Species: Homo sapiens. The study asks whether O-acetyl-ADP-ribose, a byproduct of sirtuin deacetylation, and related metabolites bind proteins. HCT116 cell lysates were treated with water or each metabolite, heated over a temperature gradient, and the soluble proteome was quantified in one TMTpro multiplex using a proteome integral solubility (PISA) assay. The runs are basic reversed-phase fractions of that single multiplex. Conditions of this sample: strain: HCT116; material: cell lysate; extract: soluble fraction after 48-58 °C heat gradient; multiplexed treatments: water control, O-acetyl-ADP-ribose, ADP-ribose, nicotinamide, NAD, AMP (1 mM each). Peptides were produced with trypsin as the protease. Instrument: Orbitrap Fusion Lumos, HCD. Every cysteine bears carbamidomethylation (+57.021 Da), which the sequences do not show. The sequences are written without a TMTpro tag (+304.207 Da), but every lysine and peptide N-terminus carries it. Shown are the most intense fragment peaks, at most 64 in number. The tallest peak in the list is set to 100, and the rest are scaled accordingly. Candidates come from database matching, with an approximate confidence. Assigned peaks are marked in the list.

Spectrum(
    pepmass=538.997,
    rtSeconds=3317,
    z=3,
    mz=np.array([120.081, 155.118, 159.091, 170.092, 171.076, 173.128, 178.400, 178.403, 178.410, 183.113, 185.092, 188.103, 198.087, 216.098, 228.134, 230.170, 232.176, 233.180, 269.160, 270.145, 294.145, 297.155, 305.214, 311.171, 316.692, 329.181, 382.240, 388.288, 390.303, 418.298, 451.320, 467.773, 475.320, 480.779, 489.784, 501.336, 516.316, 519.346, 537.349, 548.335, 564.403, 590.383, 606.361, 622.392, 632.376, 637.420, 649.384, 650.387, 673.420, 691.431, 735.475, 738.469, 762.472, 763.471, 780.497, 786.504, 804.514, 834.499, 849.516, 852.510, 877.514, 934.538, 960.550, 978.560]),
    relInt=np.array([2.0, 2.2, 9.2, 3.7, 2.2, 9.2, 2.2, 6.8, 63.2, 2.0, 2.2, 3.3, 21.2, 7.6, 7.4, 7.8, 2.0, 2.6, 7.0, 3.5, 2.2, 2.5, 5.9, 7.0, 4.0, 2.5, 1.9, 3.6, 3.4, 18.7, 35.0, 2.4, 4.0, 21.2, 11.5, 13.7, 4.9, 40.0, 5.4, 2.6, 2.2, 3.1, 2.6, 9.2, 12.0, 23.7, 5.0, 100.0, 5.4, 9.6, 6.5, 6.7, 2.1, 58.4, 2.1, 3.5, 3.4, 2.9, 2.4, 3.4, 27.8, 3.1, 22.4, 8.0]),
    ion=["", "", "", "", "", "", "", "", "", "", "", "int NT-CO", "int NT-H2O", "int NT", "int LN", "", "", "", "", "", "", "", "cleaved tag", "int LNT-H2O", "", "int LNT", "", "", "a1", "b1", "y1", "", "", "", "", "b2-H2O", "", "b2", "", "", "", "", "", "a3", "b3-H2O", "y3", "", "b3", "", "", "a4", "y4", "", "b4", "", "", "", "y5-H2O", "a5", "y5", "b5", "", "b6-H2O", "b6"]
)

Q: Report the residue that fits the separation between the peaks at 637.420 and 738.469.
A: The gap comes to 101.049. The residue that fits is threonine (T), residue mass 101.048.

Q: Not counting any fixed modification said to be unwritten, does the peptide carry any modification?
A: Negative.

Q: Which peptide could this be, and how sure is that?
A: LTMLNTVSK
Match confidence: 0.99

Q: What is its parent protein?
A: Endophilin-A2 (SH3GL1, Q99961), residues 68 to 76.

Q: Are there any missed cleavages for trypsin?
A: Zero missed sites.